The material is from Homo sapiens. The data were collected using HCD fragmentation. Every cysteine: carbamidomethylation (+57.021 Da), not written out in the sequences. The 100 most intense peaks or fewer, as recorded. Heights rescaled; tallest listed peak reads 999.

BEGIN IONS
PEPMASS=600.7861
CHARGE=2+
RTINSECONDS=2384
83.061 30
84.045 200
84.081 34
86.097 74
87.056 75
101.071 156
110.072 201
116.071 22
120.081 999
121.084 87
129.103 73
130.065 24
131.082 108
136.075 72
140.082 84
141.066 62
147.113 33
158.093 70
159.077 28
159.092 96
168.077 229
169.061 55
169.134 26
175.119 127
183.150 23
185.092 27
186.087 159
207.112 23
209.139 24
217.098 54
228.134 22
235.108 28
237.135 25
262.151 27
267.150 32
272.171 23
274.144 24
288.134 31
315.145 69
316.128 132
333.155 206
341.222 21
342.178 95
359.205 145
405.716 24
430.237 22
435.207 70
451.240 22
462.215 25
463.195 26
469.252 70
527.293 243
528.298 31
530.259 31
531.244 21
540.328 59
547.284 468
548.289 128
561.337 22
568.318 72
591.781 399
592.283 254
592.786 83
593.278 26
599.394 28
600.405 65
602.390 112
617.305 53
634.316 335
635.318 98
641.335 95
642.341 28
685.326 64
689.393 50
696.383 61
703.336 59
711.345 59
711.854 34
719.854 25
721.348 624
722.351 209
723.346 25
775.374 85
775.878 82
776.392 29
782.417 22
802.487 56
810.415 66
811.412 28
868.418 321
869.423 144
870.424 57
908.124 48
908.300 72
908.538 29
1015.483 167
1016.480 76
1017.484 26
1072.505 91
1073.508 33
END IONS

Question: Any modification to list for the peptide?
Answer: The answer is no.

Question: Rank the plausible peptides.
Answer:
1. QGFFSSPSTSR: 0.99

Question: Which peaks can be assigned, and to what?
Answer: 84.045 Q-NH3 immonium, 101.071 a1, 120.081 F immonium, 121.084 F immonium iso1, 158.093 a2, 168.077 b2-H2O, 169.061 b2-NH3, 175.119 y1, 185.092 int SP, 186.087 b2, 207.112 int FS-CO, 217.098 int FS-H2O, 235.108 int FS, 262.151 y2, 274.144 y5++, 315.145 b3-H2O, 316.128 b3-NH3, 333.155 b3, 462.215 b4-H2O, 463.195 b4-NH3, 530.259 y5-NH3, 547.284 y5, 548.289 y5 iso1, 591.781 parent-H2O++, 592.283 parent-H2O++ iso1, 592.786 parent-H2O++ iso2, 634.316 y6, 635.318 y6 iso1, 703.336 y7-H2O, 721.348 y7, 722.351 y7 iso1, 868.418 y8, 869.423 y8 iso1, 870.424 y8 iso2, 1015.483 y9, 1016.480 y9 iso1, 1017.484 y9 iso2, 1072.505 y10, 1073.508 y10 iso1

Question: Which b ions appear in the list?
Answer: b2 and b3.

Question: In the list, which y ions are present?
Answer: y1, y2, y5, y6, y7, y8, y9 and y10.